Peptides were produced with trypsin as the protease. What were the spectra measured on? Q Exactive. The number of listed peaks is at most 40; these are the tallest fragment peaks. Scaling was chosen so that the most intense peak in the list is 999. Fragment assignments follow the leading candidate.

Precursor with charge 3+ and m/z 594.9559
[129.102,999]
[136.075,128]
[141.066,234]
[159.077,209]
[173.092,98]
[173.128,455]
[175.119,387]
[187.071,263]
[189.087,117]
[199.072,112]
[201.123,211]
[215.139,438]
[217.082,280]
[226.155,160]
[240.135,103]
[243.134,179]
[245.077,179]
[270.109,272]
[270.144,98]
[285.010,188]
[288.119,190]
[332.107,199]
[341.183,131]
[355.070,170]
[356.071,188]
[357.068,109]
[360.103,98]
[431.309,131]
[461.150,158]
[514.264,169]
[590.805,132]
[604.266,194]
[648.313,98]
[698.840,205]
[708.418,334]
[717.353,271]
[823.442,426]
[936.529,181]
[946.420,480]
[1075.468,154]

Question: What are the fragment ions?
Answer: 175.119 = y1, 431.309 = y3, 708.418 = y5, 823.442 = y6, 936.529 = y7, 590.805 = y9(2+), 648.313 = y10(2+), 698.840 = y11(2+), 187.071 = b2, 288.119 = b3, 270.109 = b3-H2O, 159.077 = a2, 332.107 = int TDD, 360.103 = int DDE, 461.150 = int TDDE, 136.075 = imm Y

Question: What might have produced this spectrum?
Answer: ADTVTDDEIDNYKKR
Posterior probability: 0.99

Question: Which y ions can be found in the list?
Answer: y1, y3, y5, y6, y7, y9, y10 and y11.

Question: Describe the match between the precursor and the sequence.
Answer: The error is +1.5 ppm relative to the theoretical m/z of 594.9550.